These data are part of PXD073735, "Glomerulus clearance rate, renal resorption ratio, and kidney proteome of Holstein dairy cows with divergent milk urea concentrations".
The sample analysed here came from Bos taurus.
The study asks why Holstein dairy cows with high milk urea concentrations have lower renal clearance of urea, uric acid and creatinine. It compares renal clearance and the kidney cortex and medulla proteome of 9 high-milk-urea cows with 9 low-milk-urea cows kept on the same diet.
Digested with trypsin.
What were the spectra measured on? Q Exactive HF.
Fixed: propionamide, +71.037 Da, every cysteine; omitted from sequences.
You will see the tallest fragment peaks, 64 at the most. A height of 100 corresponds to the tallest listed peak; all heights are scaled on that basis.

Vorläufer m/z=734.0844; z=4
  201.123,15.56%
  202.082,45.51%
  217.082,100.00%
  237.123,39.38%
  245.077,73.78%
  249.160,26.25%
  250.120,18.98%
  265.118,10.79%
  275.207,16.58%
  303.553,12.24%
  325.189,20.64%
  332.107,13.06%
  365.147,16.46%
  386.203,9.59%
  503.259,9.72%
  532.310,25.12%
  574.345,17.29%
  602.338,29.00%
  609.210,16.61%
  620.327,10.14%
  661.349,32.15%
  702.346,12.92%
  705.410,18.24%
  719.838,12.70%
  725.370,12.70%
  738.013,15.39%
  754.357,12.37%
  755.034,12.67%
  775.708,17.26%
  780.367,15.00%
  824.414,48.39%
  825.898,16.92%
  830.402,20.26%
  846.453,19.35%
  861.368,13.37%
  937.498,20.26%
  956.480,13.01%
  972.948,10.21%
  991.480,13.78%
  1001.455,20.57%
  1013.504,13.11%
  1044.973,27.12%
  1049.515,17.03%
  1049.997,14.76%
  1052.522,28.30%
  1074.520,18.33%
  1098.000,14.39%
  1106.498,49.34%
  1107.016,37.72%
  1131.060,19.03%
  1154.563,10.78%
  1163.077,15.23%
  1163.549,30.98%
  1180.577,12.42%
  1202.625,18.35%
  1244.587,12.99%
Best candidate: DESNYLDDALM(+15.99)RQDAQDLYEAGEKK
Probability correct: 99%
Modifications: oxidation on M11; Calculated monoisotopic mass: 2932.3033 Da; Precursor mass error: +1.8 ppm; Intensity explained: 54%; From protein: Annexin A4 (ANXA4, P13214); Position in protein: 161-185
Peak identities: 202.082 is internal-SN; 217.082 is a(2); 245.077 is b(2); 275.207 is y(2); 332.107 is b(3); 365.147 is internal-SNY; 386.203 is internal-AGEK; 532.310 is y(5); 609.210 is b(5); 661.349 is y(6); 738.013 is y(19)^3+; 775.708 is y(20)^3+; 824.414 is y(7); 825.898 is y(14)^2+; 937.498 is y(8); 991.480 is y(17)^2+; 1052.522 is y(9); 1098.000 is y(19)-17^2+; 1106.498 is y(19)^2+; 1154.563 is y(20)-17^2+; 1163.077 is y(20)^2+; 1163.549 is y(10)-17; 1180.577 is y(10); 1244.587 is y(21)^2+